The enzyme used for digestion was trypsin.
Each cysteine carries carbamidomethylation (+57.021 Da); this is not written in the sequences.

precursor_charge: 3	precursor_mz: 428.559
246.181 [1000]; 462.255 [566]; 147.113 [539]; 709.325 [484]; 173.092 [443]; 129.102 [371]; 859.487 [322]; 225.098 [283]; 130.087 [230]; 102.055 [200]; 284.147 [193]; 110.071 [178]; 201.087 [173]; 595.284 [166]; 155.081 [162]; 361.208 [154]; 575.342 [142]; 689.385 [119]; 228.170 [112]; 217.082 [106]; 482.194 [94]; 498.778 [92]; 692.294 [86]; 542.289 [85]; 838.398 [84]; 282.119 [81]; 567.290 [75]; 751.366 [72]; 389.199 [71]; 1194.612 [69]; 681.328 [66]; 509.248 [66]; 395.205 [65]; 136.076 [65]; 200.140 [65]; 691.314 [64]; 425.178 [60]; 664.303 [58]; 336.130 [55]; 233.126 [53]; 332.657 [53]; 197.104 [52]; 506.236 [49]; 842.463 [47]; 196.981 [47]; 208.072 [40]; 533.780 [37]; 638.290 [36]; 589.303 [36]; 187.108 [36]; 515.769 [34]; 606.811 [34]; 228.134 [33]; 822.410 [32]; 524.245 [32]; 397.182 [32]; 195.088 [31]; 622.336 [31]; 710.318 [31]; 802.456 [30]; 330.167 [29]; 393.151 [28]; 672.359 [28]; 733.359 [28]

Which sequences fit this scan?
AESHGLNITDVK - 0.99

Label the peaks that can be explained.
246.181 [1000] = y2; 462.255 [566] = y4; 147.113 [539] = y1; 709.325 [484] = b7; 173.092 [443] = a2; 129.102 [371] = y1-H2O; 859.487 [322] = y8; 225.098 [283] = internal SH; 130.087 [230] = y1-NH3; 102.055 [200] = immonium E; 284.147 [193] = ?; 110.071 [178] = immonium H; 201.087 [173] = b2; 595.284 [166] = b6; 155.081 [162] = ?; 361.208 [154] = y3; 575.342 [142] = y5; 689.385 [119] = y6; 228.170 [112] = y2-H2O; 217.082 [106] = internal ES; 482.194 [94] = b5; 498.778 [92] = y9^2+; 692.294 [86] = b7-NH3; 542.289 [85] = y10^2+; 838.398 [84] = ?; 282.119 [81] = internal SHG; 567.290 [75] = a6; 751.366 [72] = ?; 389.199 [71] = ?; 1194.612 [69] = y11-H2O; 681.328 [66] = a7; 509.248 [66] = ?; 395.205 [65] = internal SHGL; 136.076 [65] = ?; 200.140 [65] = internal LN-CO; 691.314 [64] = b7-H2O; 425.178 [60] = b4; 664.303 [58] = ?; 336.130 [55] = ?; 233.126 [53] = ?; 332.657 [53] = ?; 197.104 [52] = internal SH-CO; 506.236 [49] = ?; 842.463 [47] = y8-NH3; 196.981 [47] = ?; 208.072 [40] = ?; 533.780 [37] = y10-NH3^2+; 638.290 [36] = ?; 589.303 [36] = ?; 187.108 [36] = ?; 515.769 [34] = ?; 606.811 [34] = y11^2+; 228.134 [33] = internal LN; 822.410 [32] = b8; 524.245 [32] = ?; 397.182 [32] = a4; 195.088 [31] = internal HG; 622.336 [31] = ?; 710.318 [31] = ?; 802.456 [30] = ?; 330.167 [29] = internal ITD; 393.151 [28] = ?; 672.359 [28] = y6-NH3; 733.359 [28] = ?

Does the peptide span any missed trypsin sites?
No site was missed.

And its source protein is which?
adenosine kinase (SMACR_08849, A0A8S8ZX77), residues 337 to 348.

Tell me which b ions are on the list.
b2, b4, b5, b6, b7 and b8.